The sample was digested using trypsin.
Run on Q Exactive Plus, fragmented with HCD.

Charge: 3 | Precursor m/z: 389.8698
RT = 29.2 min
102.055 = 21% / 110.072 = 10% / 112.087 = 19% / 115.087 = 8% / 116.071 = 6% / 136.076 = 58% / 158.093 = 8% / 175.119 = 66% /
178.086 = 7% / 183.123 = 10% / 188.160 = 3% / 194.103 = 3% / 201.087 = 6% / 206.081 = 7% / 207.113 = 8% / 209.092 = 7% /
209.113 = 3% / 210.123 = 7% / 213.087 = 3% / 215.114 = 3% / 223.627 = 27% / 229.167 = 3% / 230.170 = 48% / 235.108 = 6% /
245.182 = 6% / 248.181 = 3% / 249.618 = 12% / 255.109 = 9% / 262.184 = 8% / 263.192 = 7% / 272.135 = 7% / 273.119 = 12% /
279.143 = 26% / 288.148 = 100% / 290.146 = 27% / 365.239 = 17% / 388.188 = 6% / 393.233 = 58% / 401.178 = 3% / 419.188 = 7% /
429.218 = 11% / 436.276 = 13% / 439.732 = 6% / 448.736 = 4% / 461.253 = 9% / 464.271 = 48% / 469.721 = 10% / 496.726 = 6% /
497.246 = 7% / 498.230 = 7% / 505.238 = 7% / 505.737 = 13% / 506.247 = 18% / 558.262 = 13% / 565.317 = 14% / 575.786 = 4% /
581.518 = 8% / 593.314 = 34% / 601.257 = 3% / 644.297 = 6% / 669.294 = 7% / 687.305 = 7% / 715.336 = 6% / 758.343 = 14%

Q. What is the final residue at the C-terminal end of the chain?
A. R (arginine).

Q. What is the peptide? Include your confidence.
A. (+229.16)-YAEERDR (almost certain)

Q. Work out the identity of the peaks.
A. 102.055 -> E immonium, 112.087 -> R-NH3 immonium, 136.076 -> Y immonium, 158.093 -> y1-NH3, 175.119 -> y1, 201.087 -> int(AE), 215.114 -> y3-NH3²⁺, 223.627 -> y3²⁺, 230.170 -> cleaved tag, 272.135 -> y2-H2O, 273.119 -> y2-NH3, 279.143 -> y4-H2O²⁺, 288.148 -> y4²⁺, 290.146 -> y2, 365.239 -> a1, 388.188 -> y6²⁺, 393.233 -> b1, 401.178 -> int(ERD), 429.218 -> y3-NH3, 436.276 -> a2, 439.732 -> b5²⁺, 464.271 -> b2, 497.246 -> b6²⁺, 558.262 -> y4-NH3, 565.317 -> a3, 593.314 -> b3, 687.305 -> y5-NH3, 758.343 -> y6-NH3

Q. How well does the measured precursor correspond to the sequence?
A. The error is -0.6 ppm, given a calculated m/z of 389.8700.

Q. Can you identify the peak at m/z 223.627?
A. m/z 223.627 is y3²⁺: the last 3 residues (RDR), charge 2+.